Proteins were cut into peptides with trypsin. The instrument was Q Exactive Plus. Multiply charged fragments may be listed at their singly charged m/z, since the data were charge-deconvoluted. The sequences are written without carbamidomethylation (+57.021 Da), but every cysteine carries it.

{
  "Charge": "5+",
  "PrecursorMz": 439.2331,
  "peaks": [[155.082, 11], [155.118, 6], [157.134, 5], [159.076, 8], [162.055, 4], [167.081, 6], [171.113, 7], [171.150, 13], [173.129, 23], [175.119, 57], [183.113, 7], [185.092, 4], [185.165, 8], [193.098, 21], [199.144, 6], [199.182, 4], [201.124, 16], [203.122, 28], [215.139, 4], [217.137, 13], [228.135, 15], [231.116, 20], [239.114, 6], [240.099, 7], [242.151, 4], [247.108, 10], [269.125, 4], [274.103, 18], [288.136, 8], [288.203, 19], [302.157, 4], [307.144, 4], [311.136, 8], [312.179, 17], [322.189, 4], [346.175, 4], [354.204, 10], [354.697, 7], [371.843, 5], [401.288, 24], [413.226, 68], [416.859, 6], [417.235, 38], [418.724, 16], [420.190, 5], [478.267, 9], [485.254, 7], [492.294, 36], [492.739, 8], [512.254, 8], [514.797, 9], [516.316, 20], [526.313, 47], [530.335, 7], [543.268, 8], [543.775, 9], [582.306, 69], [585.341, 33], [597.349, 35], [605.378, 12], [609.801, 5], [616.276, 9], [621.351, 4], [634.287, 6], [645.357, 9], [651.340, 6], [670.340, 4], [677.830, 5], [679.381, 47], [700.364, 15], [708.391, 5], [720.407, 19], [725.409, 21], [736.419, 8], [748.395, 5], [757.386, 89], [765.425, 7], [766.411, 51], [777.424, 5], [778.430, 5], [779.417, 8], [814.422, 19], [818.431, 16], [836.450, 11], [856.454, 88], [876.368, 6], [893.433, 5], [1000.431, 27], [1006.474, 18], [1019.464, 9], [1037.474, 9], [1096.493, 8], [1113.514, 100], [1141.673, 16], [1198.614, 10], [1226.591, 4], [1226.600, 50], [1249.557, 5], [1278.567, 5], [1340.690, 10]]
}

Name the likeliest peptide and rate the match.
{"LGYTFHHQELLQQALTHR": "99%"}

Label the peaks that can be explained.
ion	m/z
b(2)	171.113
y(1)	175.119
y(2)	312.179
y(6)-H2O^2	354.204
y(6)-NH3^2	354.697
b(9)^3	371.843
y(3)	413.226
y(7)-NH3^2	418.724
b(8)^2	492.739
y(4)	526.313
y(5)	597.349
b(11)^2	670.340
y(6)	725.409
b(9)-NH3	1096.493
b(9)	1113.514
b(10)	1226.591